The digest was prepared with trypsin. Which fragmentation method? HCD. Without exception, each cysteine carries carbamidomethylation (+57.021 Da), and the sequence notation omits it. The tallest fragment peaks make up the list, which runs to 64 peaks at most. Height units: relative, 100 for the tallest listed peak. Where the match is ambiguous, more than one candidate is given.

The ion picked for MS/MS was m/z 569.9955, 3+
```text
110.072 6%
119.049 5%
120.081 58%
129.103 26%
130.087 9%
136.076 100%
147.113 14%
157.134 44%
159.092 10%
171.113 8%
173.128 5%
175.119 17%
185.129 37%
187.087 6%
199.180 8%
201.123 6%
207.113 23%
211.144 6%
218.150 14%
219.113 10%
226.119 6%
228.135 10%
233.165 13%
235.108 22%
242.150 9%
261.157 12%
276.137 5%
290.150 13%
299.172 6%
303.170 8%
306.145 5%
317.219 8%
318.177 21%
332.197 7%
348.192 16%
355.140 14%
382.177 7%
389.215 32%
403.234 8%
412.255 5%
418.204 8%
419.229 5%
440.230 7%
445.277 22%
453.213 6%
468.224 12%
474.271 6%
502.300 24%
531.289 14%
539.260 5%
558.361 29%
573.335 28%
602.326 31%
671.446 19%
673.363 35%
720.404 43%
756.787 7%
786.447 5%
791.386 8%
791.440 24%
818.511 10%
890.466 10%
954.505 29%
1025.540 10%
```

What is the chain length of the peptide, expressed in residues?
A total of 16 residues.

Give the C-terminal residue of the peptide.
Lysine [K].

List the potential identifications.
M[Oxidation]KLSSLDVFIIGAVAK
Reliability: confident, 99%
Also possible: n/a

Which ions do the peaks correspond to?
  120.081 F immonium
  129.103 y1-H2O
  130.087 y1-NH3
  147.113 y1
  201.123 y2-NH3
  218.150 y2
  228.135 internal GAV
  242.150 internal IGA
  276.137 b2
  299.172 internal GAVA
  317.219 y3
  412.255 b4-CH4SO
  445.277 y5
  558.361 y6
  671.446 y7
  818.511 y8
  890.466 b8

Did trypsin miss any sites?
Yes, 1; the enzyme did not cut after K2.

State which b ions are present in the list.
b2 and b8.